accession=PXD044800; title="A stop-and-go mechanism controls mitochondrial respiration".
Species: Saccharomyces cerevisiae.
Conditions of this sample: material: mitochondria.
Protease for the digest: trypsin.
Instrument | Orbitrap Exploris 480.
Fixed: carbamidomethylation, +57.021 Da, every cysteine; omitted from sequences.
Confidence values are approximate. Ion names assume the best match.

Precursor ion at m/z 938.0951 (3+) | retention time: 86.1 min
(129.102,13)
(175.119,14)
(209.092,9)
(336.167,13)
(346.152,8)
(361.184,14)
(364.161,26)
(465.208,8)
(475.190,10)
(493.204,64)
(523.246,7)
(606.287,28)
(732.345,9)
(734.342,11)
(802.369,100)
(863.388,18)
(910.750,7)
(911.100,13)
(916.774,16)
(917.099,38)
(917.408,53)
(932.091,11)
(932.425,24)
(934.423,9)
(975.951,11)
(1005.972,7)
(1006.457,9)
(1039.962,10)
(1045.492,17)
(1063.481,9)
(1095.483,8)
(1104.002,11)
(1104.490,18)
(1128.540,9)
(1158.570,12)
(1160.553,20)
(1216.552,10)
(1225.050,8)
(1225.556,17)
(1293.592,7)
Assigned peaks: y1 at 175.119 | y3 at 361.184 | y7 at 802.369 | y8 at 917.408 | y9 at 1045.492 | y9(2+) at 523.246 | y10 at 1158.570 | y13(2+) at 732.345 | y19(2+) at 1039.962 | y20(2+) at 1104.002 | y21(2+) at 1160.553 | y22(2+) at 1225.050 | y23(2+) at 1293.592 | b3 at 364.161 | b4 at 493.204 | b5 at 606.287 | b6 at 734.342 | b7 at 863.388 | b8 at 934.423 | b18(2+) at 1005.972 | y20-NH3(2+) at 1095.483 | y21-CH4SO(2+) at 1128.540 | b2-H2O at 209.092 | b3-H2O at 346.152 | b4-H2O at 475.190 | b11-H2O at 1216.552 | a3 at 336.167 | a4 at 465.208 | precursor-H2O(3+) at 932.091 | precursor-NH3(3+) at 932.425 | y22(2+)+i at 1225.556
ID: [+27.9949]-TPHEIQEANSVDM[+15.9949]SALKDPQTDADR (0.90)
Modified residues: formylation on the N-terminus and oxidation on M13
Theoretical neutral mass: 2811.2617 Da
Precursor error: +0.6 ppm
Share of listed intensity explained: 81%
Bonds covered: 14 of 24
Protein match: Cytochrome b-c1 complex subunit Rieske, mitochondrial (RIP1, P08067)
Order not fixed by the main ion series: T1-P2, N9-D12, M13-A15, P19-D22, A23-D24